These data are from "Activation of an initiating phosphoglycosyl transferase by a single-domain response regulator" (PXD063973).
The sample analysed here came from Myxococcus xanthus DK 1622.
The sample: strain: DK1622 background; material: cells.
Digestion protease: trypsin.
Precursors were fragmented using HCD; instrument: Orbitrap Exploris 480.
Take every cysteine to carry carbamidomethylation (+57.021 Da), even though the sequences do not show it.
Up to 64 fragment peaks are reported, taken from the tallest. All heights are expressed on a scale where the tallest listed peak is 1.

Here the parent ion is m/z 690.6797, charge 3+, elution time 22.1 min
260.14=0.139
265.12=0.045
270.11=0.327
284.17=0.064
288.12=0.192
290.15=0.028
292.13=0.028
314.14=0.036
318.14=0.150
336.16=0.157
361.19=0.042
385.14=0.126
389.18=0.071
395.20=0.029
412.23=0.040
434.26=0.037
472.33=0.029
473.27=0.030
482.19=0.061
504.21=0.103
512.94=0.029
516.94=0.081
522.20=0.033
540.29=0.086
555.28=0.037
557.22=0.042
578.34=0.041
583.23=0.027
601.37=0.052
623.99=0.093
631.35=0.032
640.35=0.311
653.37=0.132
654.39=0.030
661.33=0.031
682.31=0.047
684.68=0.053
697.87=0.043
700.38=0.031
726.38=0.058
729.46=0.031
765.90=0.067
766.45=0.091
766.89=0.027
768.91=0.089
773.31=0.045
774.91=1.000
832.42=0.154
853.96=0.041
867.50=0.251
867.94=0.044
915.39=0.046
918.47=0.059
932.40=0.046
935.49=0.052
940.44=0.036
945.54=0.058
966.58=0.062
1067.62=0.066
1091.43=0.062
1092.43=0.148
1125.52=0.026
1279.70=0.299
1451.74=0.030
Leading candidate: AYTADPGDPDTVTLLQQHK, probability 0.90
PTMs: none; Calculated mass: 2069.0065 Da; Error: +5.2 ppm; Backbone bonds with an ion: 14 of 18; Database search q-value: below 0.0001; Organism: Myxococcus xanthus; Observed mass: 2069.017 Da; Residues whose order the peaks leave open: A1-Y2, P9-D10, T13-L14, H18-K19
Assignments: YT internal (265.12), DPG internal (270.11), y_2 (284.17), TAD internal (288.12), PDT internal (314.14), b_3-18 (318.14), b_3 (336.16), DPGD internal (385.14), b_4-18 (389.18), y_3-17 (395.20), y_3 (412.23), y_7(2+) (434.26), PGDPD internal (482.19), b_5-18 (504.21), y_4 (540.29), PGDPDT internal (583.23), y_11-18(2+) (631.35), y_11(2+) (640.35), y_5 (653.37), precursor-18(3+) (684.68), y_12(2+) (697.87), y_13(2+) (726.38), y_14-18(2+) (765.90), b_8-18 (773.31), y_14(2+) (774.91), y_15(2+) (832.42), y_7 (867.50), y_16(2+) (867.94), y_17(2+) (918.47), y_8 (966.58), y_9 (1067.62), y_11 (1279.70), y_13 (1451.74)